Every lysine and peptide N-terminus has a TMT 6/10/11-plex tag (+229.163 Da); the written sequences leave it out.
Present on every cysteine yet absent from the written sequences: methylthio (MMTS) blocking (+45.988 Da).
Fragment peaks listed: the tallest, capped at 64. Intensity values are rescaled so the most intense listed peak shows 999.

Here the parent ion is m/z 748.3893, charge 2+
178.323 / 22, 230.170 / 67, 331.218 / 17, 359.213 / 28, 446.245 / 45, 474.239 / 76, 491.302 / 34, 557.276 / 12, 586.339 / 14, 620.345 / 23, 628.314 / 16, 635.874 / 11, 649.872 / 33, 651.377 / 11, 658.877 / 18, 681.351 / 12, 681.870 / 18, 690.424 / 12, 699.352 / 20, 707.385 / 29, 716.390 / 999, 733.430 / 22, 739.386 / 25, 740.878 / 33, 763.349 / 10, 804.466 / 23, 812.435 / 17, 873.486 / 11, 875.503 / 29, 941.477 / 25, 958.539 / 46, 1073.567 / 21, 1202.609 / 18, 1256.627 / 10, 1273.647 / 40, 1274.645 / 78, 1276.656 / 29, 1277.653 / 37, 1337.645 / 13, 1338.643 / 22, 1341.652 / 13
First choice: EDM(ox)AALEKD (high)
Elemental formula: C57[13C]8H108N12[15N]2O23S; Calculated mass: 1494.7642 Da; Bonds covered: 8 of 8; Precursor neutral mass: 1494.764 Da; Peptide ends: one end was not made by the enzyme; Residues the ladder does not order: none
Assigned peaks:
178.323 / 22 (none), 230.170 / 67 (tag ion), 331.218 / 17 (a1), 359.213 / 28 (b1), 446.245 / 45 (a2), 474.239 / 76 (b2), 491.302 / 34 (y2), 557.276 / 12 (b3-CH4SO), 586.339 / 14 (none), 620.345 / 23 (y3), 628.314 / 16 (b4-CH4SO), 635.874 / 11 (none), 649.872 / 33 (none), 651.377 / 11 (none), 658.877 / 18 (none), 681.351 / 12 (none), 681.870 / 18 (b8^2+), 690.424 / 12 (none), 699.352 / 20 (b5-CH4SO), 707.385 / 29 (none), 716.390 / 999 (p-CH4SO^2+), 733.430 / 22 (y4), 739.386 / 25 (p-H2O^2+), 740.878 / 33 (none), 763.349 / 10 (b5), 804.466 / 23 (y5), 812.435 / 17 (b6-CH4SO), 873.486 / 11 (none), 875.503 / 29 (y6), 941.477 / 25 (b7-CH4SO), 958.539 / 46 (y7-CH4SO), 1073.567 / 21 (y8-CH4SO), 1202.609 / 18 (none), 1256.627 / 10 (none), 1273.647 / 40 (none), 1274.645 / 78 (none), 1276.656 / 29 (none), 1277.653 / 37 (none), 1337.645 / 13 (none), 1338.643 / 22 (none), 1341.652 / 13 (none)

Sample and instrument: Origin (species): Mus musculus. Conditions of this sample: strain: C57BL/6J; material: quadriceps muscle; extract: TiO2 phosphopeptide enrichment (acetyl-lysine flow-through); sex: female; mixed groups: young, aged, aged + Corylin, pooled reference. Peptides were generated by digestion with trypsin. The peptides were measured on Orbitrap Fusion Lumos.